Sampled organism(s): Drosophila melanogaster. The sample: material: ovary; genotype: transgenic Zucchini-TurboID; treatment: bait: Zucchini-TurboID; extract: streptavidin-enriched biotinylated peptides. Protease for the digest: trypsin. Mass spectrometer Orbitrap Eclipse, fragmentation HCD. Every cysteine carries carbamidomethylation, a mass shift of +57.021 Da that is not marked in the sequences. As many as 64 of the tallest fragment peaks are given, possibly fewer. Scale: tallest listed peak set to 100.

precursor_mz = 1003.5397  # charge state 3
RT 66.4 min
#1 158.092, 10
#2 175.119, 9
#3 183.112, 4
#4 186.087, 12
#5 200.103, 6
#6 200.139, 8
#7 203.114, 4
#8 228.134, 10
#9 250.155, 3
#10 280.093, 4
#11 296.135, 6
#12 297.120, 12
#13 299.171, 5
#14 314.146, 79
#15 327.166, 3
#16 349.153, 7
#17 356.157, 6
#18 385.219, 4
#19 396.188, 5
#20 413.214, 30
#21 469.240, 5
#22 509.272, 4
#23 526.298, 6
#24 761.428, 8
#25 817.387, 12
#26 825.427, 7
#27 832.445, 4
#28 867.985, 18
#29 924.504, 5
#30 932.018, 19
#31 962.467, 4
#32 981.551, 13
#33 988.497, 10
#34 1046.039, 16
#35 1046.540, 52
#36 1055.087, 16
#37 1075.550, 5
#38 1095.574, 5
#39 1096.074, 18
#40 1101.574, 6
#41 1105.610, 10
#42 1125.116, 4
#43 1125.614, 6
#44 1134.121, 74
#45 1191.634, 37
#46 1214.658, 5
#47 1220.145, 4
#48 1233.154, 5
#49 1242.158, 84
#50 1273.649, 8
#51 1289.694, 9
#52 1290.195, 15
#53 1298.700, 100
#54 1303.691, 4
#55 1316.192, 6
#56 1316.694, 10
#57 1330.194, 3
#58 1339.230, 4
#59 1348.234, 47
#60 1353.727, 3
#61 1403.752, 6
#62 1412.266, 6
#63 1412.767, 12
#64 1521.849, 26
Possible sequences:
1. NAQVLTDGTFVQGRPPLLLYGTMVYVR, high
Mods: none | Elemental formula: C137H218N36O38S | Monoisotopic mass: 3007.5953 Da | Precursor error: +0.6 ppm | Bond coverage: 17 of 26 | Protein: Acyl-coenzyme A oxidase (Dmel\CG4586, Q9W3U0) | Measured neutral mass: 3007.597 Da | Order taken from the database: N1-A2, G13-R14, P15-L17, G21-V26
Fragment annotation: 175.119 is y1, 825.427 is y7, 988.497 is y8, 1101.574 is y9, 1214.658 is y10, 1521.849 is y13, 761.428 is y13 2+, 867.985 is y15 2+, 932.018 is y16 2+, 981.551 is y17 2+, 1055.087 is y18 2+, 1105.610 is y19 2+, 1134.121 is y20 2+, 1191.634 is y21 2+, 1242.158 is y22 2+, 1298.700 is y23 2+, 1348.234 is y24 2+, 1412.266 is y25 2+, 186.087 is b2, 314.146 is b3, 413.214 is b4, 526.298 is b5, 1125.116 is y20-H2O 2+, 1125.614 is y20-NH3 2+, 1233.154 is y22-H2O 2+, 1289.694 is y23-H2O 2+, 1290.195 is y23-NH3 2+, 1339.230 is y24-H2O 2+, 1403.752 is y25-NH3 2+, 296.135 is b3-H2O, 297.120 is b3-NH3, 396.188 is b4-NH3, 509.272 is b5-NH3, 158.092 is a2, 385.219 is a4, 200.103 is int. AQ, 200.139 is int. QV-CO, 228.134 is int. QV, 299.171 is int. AQV, 1412.767 is y25 2+ iso1